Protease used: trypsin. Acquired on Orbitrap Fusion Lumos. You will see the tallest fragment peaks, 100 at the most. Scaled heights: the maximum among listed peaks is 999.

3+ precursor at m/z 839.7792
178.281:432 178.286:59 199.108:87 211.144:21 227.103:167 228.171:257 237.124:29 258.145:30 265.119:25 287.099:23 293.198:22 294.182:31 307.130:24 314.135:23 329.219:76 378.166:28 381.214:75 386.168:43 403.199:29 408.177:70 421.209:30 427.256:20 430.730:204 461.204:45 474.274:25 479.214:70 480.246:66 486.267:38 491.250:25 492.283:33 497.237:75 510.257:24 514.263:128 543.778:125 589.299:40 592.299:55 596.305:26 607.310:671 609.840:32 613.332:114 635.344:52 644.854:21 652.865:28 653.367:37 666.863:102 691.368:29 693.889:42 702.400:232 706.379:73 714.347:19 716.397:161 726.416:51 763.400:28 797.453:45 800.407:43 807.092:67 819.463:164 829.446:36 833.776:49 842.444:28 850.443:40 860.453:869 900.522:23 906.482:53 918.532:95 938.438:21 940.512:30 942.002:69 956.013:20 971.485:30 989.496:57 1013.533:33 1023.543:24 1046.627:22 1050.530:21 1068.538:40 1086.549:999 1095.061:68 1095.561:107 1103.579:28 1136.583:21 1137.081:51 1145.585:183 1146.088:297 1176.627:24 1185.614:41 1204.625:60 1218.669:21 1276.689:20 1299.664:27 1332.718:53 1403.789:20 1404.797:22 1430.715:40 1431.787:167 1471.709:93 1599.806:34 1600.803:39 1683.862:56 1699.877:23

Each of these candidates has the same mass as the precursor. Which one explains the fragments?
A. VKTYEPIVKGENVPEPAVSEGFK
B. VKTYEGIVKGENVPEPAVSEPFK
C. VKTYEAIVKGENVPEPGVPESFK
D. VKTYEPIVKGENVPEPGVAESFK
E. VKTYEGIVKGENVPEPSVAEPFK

C, that is, VKTYEAIVKGENVPEPGVPESFK.

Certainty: 0.99
Fragment assignments: 199.108 int. PE-28, 211.144 b2-17, 227.103 int. PE, 228.171 b2, 237.124 int. TY-28, 265.119 int. TY, 294.182 y2, 314.135 int. PES, 329.219 b3, 381.214 y3, 430.730 y8^2+, 461.204 int. PESF, 474.274 b4-18, 480.246 int. PEPGV, 492.283 b4, 510.257 y4, 543.778 y10^2+, 589.299 y5-18, 607.310 y5, 609.840 b11^2+, 666.863 b12^2+, 706.379 y6, 716.397 b13^2+, 763.400 y7, 829.446 b15^2+, 833.776 p-18^3+, 842.444 y8-18, 860.453 y8, 906.482 b17^2+, 956.013 b18^2+, 971.485 y9-18, 989.496 y9, 1013.533 y19^2+, 1068.538 y10-18, 1086.549 y10, 1095.061 y20^2+, 1095.561 y20^2+ iso1, 1103.579 b21-18^2+, 1136.583 y21-18^2+, 1137.081 y21-17^2+, 1145.585 y21^2+, 1146.088 y21^2+ iso1, 1185.614 y11, 1218.669 b11, 1299.664 y12, 1332.718 b12, 1403.789 a13, 1404.797 a13 iso1, 1431.787 b13